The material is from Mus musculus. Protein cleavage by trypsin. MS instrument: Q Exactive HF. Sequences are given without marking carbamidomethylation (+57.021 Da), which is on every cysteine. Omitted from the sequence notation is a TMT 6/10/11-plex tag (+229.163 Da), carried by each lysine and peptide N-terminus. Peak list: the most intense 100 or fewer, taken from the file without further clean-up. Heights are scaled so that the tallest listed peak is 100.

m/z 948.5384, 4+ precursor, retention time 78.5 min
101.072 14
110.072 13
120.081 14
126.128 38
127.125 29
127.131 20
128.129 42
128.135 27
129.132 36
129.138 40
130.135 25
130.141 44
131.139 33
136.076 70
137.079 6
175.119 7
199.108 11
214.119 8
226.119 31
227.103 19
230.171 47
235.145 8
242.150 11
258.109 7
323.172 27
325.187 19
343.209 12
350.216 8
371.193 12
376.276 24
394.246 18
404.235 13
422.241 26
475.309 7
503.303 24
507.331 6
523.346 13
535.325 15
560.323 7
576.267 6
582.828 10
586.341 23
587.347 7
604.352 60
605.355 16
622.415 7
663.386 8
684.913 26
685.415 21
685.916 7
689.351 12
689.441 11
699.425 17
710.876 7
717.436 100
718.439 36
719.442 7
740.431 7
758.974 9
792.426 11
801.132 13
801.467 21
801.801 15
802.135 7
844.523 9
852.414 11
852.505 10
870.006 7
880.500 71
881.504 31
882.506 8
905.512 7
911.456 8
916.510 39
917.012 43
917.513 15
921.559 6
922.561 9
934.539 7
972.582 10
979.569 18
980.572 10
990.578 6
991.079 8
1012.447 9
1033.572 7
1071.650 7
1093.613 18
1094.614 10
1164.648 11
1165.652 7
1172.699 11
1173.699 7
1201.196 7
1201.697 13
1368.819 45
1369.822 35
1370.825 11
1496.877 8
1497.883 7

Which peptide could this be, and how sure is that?
SSVTLYVNAPEPPQVLQELQPVTVQSGKPAR
Probability: 0.99

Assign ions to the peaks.
101.072 = imm. Q | 126.128 = reporter ion | 127.125 = reporter ion | 127.131 = reporter ion | 128.129 = reporter ion | 128.135 = reporter ion | 129.132 = reporter ion | 129.138 = reporter ion | 130.135 = reporter ion | 130.141 = reporter ion | 131.139 = reporter ion | 136.076 = imm. Y | 137.079 = imm. Y M+1 | 175.119 = y1 | 199.108 = int(PE-CO) | 214.119 = int(VN) | 226.119 = int(PQ) | 227.103 = int(PE) | 230.171 = cleaved tag | 242.150 = int(LQ) | 258.109 = int(QE) | 323.172 = int(PPQ) | 325.187 = int(PQV) | 343.209 = y3 | 371.193 = int(LQE) | 404.235 = b2 | 422.241 = int(PPQV) | 475.309 = a3 | 503.303 = b3 | 535.325 = int(PPQVL) | 586.341 = b4-H2O | 587.347 = b4-H2O M+1 | 604.352 = b4 | 605.355 = b4 M+1 | 663.386 = int(PPQVLQ) | 684.913 = y11 2+ | 685.415 = y11 2+ M+1 | 685.916 = y11 2+ M+2 | 689.441 = a5 | 699.425 = b5-H2O | 717.436 = b5 | 718.439 = b5 M+1 | 719.442 = b5 M+2 | 740.431 = y12-NH3 2+ | 801.132 = y20 3+ | 801.467 = y20 3+ M+1 | 801.801 = y20 3+ M+2 | 802.135 = y20 3+ M+3 | 844.523 = y6 | 852.505 = a6 | 870.006 = y14 2+ | 880.500 = b6 | 881.504 = b6 M+1 | 882.506 = b6 M+2 | 972.582 = y7 | 979.569 = b7 | 980.572 = b7 M+1 | 990.578 = y16 2+ | 991.079 = y16 2+ M+1 | 1071.650 = y8 | 1093.613 = b8 | 1094.614 = b8 M+1 | 1164.648 = b9 | 1165.652 = b9 M+1 | 1172.699 = y9 | 1173.699 = y9 M+1 | 1201.196 = y20 2+ | 1201.697 = y20 2+ M+1 | 1368.819 = y11 | 1369.822 = y11 M+1 | 1370.825 = y11 M+2 | 1496.877 = y12 | 1497.883 = y12 M+1

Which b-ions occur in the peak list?
b2, b3, b4, b5, b6, b7, b8 and b9.